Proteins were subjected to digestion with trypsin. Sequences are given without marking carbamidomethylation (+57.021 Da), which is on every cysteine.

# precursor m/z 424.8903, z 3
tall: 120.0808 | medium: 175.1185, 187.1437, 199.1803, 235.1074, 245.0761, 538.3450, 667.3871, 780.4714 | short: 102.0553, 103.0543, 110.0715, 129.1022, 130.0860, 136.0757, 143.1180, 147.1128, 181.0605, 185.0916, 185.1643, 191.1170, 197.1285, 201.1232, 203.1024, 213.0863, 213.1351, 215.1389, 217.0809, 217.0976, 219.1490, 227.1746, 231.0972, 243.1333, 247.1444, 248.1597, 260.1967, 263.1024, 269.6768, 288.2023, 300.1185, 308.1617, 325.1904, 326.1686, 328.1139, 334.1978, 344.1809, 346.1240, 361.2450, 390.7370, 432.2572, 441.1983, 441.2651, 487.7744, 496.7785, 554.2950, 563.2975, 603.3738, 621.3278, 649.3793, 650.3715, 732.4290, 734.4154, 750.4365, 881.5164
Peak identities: imm(E) = 102.0553 | imm(H) = 110.0715 | imm(F) = 120.0808 | y1 = 175.1185 | internal TI-CO = 187.1437 | internal TI-H2O = 197.1285 | internal ET-CO = 203.1024 | internal ET-H2O = 213.0863 | y3 2+ = 213.1351 | internal TI = 215.1389 | internal DE-CO = 217.0809 | internal ET = 231.0972 | a2 = 235.1074 | internal IE = 243.1333 | internal DE = 245.0761 | b2 = 263.1024 | y4 2+ = 269.6768 | y2 = 288.2023 | y5-H2O 2+ = 325.1904 | internal ETI-H2O = 326.1686 | internal DET-H2O = 328.1139 | y5 2+ = 334.1978 | internal ETI = 344.1809 | internal DET = 346.1240 | y6 2+ = 390.7370 | y7-H2O 2+ = 432.2572 | y7 2+ = 441.2651 | y8-H2O 2+ = 496.7785 | y4 = 538.3450 | y9-H2O 2+ = 554.2950 | y9 2+ = 563.2975 | y5-H2O = 649.3793 | y5 = 667.3871 | y6 = 780.4714 | y7 = 881.5164
Candidate: FDETIELHLR
Reliability: confident, 99%
Next best: none in contention
Mods: none; Formula: C57H89N15O18; Calculated monoisotopic mass: 1271.6510 Da; Bond coverage: 9 of 9; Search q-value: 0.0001; Neutral mass: 1271.649 Da